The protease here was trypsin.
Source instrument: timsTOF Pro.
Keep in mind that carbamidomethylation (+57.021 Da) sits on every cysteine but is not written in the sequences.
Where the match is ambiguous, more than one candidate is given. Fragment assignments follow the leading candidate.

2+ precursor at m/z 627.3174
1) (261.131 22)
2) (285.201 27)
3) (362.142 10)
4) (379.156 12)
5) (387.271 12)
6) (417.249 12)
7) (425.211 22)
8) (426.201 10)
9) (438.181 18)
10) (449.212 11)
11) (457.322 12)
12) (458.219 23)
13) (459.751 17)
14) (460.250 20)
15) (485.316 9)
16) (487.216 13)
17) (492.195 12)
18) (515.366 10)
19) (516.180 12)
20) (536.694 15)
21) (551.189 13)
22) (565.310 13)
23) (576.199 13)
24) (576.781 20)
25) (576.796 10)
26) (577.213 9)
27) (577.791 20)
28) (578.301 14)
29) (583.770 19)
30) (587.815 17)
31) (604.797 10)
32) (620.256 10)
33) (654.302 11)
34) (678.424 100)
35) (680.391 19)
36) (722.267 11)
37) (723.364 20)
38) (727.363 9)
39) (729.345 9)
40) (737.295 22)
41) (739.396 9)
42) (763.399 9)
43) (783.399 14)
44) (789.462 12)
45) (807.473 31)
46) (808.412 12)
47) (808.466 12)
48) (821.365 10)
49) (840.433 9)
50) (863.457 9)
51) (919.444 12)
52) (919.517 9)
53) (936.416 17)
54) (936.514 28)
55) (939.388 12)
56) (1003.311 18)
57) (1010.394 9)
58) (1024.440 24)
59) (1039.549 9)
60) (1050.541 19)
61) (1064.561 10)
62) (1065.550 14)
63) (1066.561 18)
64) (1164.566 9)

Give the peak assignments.
678.424 -> y5; 807.473 -> y6; 936.514 -> y7; 285.201 -> y2-H2O; 460.250 -> y7-NH3++; 1066.561 -> y8 M+1; 459.751 -> y7-H2O++; 1065.550 -> y8; 789.462 -> y6-H2O; 576.796 -> y9++; 515.366 -> y4

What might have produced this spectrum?
TSEEEYVIRK 99%

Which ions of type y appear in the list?
y4, y5, y6, y7, y8 and y9.

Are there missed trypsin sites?
No cut occurred after R9, so the count is 1.

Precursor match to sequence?
The calculated m/z comes out at 627.3222, for an error of -7.7 ppm.

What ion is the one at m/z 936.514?
The m/z 936.514 peak is y7, meaning the last 7 residues (EEYVIRK), charge 1+.